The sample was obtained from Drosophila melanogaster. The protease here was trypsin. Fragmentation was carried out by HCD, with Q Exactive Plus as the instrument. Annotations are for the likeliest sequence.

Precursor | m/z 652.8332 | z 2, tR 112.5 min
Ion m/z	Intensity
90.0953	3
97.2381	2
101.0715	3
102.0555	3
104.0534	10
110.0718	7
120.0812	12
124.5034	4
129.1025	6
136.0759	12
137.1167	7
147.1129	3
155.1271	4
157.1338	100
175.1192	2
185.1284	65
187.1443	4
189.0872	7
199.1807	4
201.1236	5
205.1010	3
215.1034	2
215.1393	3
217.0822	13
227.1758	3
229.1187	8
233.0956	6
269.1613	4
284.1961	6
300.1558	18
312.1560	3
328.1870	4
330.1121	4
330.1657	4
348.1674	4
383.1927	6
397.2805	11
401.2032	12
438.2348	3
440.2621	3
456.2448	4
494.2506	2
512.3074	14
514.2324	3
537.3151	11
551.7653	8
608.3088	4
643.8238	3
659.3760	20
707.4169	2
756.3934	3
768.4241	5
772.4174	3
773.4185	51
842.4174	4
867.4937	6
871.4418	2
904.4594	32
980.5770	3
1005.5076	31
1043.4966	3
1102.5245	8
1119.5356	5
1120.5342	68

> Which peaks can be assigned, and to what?
104.0534 M immonium | 120.0812 F immonium | 157.1338 a2 | 185.1284 b2 | 189.0872 internal-DT-28 | 201.1236 internal-LD-28 | 205.1010 internal-TM-28 | 217.0822 internal-DT | 229.1187 internal-LD | 233.0956 internal-TM | 284.1961 y2 | 300.1558 b3 | 312.1560 internal-LDT-18 | 328.1870 internal-DLV | 330.1657 internal-LDT | 383.1927 b4-18 | 397.2805 y3 | 401.2032 b4 | 494.2506 y8-18^2 | 512.3074 y4 | 514.2324 b5-18 | 551.7653 y9-18^2 | 608.3088 y10-18^2 | 643.8238 precursor-18^2 | 659.3760 y5 | 756.3934 y6-17 | 773.4185 y6 | 904.4594 y7 | 1005.5076 y8 | 1102.5245 b10-18 | 1120.5342 b10

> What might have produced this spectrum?
ALDTMNFDLVR(+10)
Probability: 99%

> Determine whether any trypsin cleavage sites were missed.
It has none.